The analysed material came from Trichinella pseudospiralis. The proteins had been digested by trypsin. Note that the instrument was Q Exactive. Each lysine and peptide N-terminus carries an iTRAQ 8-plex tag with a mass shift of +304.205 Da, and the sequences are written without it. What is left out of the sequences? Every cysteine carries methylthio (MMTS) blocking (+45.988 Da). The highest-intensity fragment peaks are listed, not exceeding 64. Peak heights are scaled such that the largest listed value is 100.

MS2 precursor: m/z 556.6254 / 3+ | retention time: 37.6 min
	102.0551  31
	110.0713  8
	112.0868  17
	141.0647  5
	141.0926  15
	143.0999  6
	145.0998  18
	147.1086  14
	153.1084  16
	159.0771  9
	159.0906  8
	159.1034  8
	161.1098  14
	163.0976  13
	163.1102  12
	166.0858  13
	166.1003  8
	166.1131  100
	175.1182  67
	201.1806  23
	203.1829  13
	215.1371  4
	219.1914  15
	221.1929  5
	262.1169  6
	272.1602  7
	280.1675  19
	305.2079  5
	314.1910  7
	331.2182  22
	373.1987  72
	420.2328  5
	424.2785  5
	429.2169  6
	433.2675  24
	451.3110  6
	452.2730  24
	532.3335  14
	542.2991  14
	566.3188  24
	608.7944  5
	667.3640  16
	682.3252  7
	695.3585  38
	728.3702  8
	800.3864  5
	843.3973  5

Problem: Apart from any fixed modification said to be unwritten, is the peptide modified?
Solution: None.

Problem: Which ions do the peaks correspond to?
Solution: 175.1182: y1, 331.2182: y2, 166.1131: y2++, 280.1675: y4++, 373.1987: y6++, 608.7944: y10++, 452.2730: b1, 566.3188: b2, 695.3585: b3, 314.1910: y2-NH3, 429.2169: y3-NH3, 542.2991: y4-NH3, 728.3702: y6-NH3, 843.3973: y7-NH3, 424.2785: a1, 667.3640: a3, 102.0551: immonium E, 112.0868: immonium R-NH3, 305.2079: intact tag

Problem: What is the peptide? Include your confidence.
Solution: FNEIDGELDRR
P(correct): 99%
Alternatives: none in contention

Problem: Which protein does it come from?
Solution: Mitochondrial-processing peptidase subunit alpha (PMPCA, A0A0V1E1W2), residues 200 to 210; it is shared, with other genes numbering 1.

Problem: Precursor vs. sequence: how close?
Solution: The theoretical m/z is 556.6267, which gives an error of -2.3 ppm.